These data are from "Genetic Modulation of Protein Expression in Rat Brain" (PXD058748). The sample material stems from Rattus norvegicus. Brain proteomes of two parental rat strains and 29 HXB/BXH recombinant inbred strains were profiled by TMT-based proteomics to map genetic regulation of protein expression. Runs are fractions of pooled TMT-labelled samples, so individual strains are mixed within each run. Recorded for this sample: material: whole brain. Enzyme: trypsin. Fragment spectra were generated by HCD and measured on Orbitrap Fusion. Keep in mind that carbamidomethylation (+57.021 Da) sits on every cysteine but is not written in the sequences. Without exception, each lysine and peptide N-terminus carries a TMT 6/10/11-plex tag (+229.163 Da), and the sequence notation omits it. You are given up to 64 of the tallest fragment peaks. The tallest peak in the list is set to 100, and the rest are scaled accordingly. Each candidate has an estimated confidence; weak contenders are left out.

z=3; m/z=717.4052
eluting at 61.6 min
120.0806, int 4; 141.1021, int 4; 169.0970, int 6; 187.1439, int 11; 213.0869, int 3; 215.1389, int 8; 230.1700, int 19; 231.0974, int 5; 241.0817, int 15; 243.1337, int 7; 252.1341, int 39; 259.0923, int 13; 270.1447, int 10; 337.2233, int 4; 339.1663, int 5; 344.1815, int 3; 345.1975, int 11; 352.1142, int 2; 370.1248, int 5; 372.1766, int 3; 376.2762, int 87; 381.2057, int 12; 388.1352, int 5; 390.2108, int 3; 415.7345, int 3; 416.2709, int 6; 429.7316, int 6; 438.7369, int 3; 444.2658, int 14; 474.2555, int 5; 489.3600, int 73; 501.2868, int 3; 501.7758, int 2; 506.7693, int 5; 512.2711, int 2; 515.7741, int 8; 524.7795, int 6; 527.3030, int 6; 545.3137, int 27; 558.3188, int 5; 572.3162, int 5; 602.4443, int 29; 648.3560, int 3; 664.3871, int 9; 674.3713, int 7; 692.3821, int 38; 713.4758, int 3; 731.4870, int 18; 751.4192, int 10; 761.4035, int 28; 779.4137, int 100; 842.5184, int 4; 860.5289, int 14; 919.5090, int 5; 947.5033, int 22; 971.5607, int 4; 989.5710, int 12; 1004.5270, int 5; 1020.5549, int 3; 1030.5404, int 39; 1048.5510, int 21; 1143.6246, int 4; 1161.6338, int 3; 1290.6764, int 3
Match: DVTFSPATIEEELIK 99%
PTMs: only the fixed ones | Chemical formula: C92[13C]8H162N18[15N]2O31 | Theoretical neutral mass: 2149.1924 Da | Share of listed intensity explained: 90% | Bonds covered: 13 of 14 | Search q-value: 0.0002 | Observed mass: 2149.194 Da | Residues whose order the peaks leave open: P6-A7
What each peak is: immonium F (120.0806), internal PA-28 (141.1021), internal PA (169.0970), internal TI-28 (187.1439), internal TI (215.1389), tag ion (230.1700), internal EE-28 (231.0974), internal EE-18 (241.0817), internal IE (243.1337), internal PAT-18 (252.1341), internal EE (259.0923), internal PAT (270.1447), internal TIE (344.1815), b1 (345.1975), internal EEE-18 (370.1248), internal IEE (372.1766), y1 (376.2762), internal EEE (388.1352), a2 (416.2709), b2 (444.2658), y2 (489.3600), internal PATIE (512.2711), b3-18 (527.3030), b3 (545.3137), y3 (602.4443), a4 (664.3871), b4-18 (674.3713), b4 (692.3821), y4-18 (713.4758), y4 (731.4870), a5 (751.4192), b5-18 (761.4035), b5 (779.4137), y5-18 (842.5184), y5 (860.5289), a7 (919.5090), b7 (947.5033), y6-18 (971.5607), y6 (989.5710), a8 (1020.5549), b8-18 (1030.5404), b8 (1048.5510), b9-18 (1143.6246), b9 (1161.6338), b10 (1290.6764)